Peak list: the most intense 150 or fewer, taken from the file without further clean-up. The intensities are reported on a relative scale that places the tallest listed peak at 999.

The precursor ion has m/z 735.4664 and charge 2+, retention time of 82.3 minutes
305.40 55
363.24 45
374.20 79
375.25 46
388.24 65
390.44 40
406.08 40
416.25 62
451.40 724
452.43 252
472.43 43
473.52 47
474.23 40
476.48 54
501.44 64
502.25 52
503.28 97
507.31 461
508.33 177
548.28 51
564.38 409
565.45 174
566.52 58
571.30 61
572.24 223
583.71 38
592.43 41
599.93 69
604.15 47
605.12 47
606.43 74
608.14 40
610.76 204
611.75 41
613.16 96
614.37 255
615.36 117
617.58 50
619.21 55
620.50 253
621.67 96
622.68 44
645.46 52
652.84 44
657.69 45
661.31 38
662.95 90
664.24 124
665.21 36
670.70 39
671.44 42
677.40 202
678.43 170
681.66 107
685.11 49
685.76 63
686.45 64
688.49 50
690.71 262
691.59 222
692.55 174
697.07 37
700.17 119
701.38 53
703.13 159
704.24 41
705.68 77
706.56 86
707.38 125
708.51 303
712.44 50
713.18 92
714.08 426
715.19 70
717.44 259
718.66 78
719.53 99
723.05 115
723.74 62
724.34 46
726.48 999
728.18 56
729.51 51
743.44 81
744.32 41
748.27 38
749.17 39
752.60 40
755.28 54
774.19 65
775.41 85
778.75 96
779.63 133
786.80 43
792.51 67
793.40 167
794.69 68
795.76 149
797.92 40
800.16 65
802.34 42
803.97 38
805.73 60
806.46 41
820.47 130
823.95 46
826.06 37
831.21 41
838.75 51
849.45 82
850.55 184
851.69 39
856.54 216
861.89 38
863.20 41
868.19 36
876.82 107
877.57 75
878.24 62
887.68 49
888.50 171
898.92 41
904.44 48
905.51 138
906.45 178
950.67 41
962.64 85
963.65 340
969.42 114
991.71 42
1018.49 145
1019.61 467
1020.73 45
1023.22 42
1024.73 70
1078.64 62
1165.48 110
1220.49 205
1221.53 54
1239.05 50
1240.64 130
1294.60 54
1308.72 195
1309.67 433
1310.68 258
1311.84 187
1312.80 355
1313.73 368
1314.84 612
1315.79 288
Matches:
* (tmtpro)-M(ox)ILDLLK(tmtpro): 0.80
* (tmtpro)-M(ox)LLDILK(tmtpro): 0.15
Observed mass: 1468.918 Da
Ions assigned (first sequence): {"451.40": "y1", "564.38": "y2", "677.40": "y3", "792.51": "y4", "905.51": "y5", "1018.49": "y6", "793.40": "b4", "906.45": "b5", "1019.61": "b6", "887.68": "y5-H2O", "775.41": "b4-H2O or y4-NH3", "888.50": "b5-H2O or y5-NH3", "726.48": "precursor-H2O²⁺", "1020.73": "b6 13C"}

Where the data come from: Taxon: Homo sapiens. Digestion of the proteins employed trypsin. Fragmentation was carried out by CID, with Orbitrap Fusion Lumos as the instrument. Fragment tolerance: 0.5 m/z.